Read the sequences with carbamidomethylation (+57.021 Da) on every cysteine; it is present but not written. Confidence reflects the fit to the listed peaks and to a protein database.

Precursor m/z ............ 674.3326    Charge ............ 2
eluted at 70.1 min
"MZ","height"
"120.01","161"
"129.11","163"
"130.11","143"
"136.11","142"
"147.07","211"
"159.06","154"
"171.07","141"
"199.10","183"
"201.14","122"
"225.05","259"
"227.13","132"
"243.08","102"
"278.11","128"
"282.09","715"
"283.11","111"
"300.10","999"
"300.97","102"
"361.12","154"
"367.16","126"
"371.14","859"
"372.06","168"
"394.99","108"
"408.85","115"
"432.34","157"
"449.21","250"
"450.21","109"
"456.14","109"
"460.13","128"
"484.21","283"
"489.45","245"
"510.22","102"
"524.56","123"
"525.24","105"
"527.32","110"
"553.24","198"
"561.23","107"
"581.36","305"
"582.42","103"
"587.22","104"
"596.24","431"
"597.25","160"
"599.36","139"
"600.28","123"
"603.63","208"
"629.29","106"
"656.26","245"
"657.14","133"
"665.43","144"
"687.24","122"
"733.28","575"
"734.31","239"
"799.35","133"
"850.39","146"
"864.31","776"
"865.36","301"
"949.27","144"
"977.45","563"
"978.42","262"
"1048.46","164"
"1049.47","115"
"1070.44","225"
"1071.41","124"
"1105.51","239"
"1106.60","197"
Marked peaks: y1 +K = 147.07, y2 +M = 278.11, y4 +GN = 449.21, y5 +F = 596.24, y6 +H = 733.28, y6^2+ = 367.16, y7 +M = 864.31, y8 +I = 977.45, y9 +A = 1048.46, y10 +G = 1105.51, y10^2+ = 553.24, b2 +(+27.99)-LT = 243.08, b3 +G = 300.10, b4 +A = 371.14, b5 +I = 484.21, b10 = 1070.44, y1-H2O = 129.11, b2-H2O = 225.05, b3-H2O = 282.09, a5 = 456.14, prec-H2O^2+ = 665.43, Imm-F = 120.01, b4 isotope = 372.06, y7 isotope = 865.36, y8 isotope = 978.42, y9 isotope = 1049.47, b10 isotope = 1071.41, y10 isotope = 1106.60
Match: (+27.99)-LTGAIMHFGNMK
Assignment confidence: 0.90
Formula: C59H94N16O16S2 | Monoisotopic mass: 1346.6475 Da | Intensity explained: 63% | Backbone bonds with an ion: 9 of 11 | Order taken from the database: L1-T2, G9-N10

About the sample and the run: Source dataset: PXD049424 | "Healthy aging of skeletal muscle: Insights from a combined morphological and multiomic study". Source species: Homo sapiens. Proteins were proteolysed with trypsin. Precursors were fragmented using HCD; instrument: Orbitrap Fusion Lumos. Fragments were measured at unit resolution, so match them within 0.5 m/z.